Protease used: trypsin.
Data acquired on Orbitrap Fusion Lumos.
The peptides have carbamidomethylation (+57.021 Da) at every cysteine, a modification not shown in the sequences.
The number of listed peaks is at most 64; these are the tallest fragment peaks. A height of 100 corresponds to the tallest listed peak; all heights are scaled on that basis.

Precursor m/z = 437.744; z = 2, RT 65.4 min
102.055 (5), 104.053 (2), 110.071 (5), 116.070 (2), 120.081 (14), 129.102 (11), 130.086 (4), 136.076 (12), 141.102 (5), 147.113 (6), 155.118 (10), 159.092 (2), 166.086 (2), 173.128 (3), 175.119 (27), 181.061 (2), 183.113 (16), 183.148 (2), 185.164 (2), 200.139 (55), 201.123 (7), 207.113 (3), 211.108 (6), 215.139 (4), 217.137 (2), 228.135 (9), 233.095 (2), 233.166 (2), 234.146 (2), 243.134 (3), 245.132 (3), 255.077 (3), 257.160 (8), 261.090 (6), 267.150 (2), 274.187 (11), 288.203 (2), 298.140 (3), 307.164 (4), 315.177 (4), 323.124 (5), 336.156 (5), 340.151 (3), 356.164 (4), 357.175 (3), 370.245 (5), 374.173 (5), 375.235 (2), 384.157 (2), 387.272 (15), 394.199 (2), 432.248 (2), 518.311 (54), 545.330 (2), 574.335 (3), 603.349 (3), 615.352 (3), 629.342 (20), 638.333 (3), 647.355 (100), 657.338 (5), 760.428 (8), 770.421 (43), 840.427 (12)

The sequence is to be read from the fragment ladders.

Converting the precursor at m/z 437.744 (2+) to neutral mass gives 873.473 Da.

y ladder, starting at 19.018 for water plus a proton, read from the C-terminus:
y1 175.119: +156.101 = R
y2 274.187: +99.068 = V
y3 387.272: +113.085 = L/I
y4 518.311: +131.039 = M
y5 647.355: +129.044 = E
From the last y ion up to MH+: 227.13 = a gap that fits A + R, or L/I + N, or Q + V (order open)

Starting from a proton (1.007), the b series reads from the N-terminus:
b2 228.135: +227.128 = a gap that fits A + R, or L/I + N, or Q + V (order open)
b3 357.175: +129.040 = E

So far the sequence reads [227.128 Da]EMLVR, with masses in place of the unread parts. Each L may be isoleucine.

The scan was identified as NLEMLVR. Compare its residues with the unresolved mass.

Gap 227.128 -> NL (227.127)
Its calculated mass is 873.474 Da, and the precursor gives 873.473.

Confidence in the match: high, 99%
Ion assignments: 175.119 (y1) | 274.187 (y2) | 387.272 (y3) | 518.311 (y4) | 647.355 (y5) | 228.135 (b2) | 357.175 (b3) | 257.160 (y2-17) | 370.245 (y3-17) | 629.342 (y5-18) | 315.177 (y5-18^2+) | 211.108 (b2-17) | 340.151 (b3-17) | 200.139 (a2) | 215.139 (int. LE-28) | 217.137 (int. ML-28) | 233.095 (int. EM-28) | 243.134 (int. LE) | 245.132 (int. ML) | 261.090 (int. EM) | 356.164 (int. LEM-18) | 374.173 (int. LEM) | 102.055 (immonium E) | 104.053 (immonium M)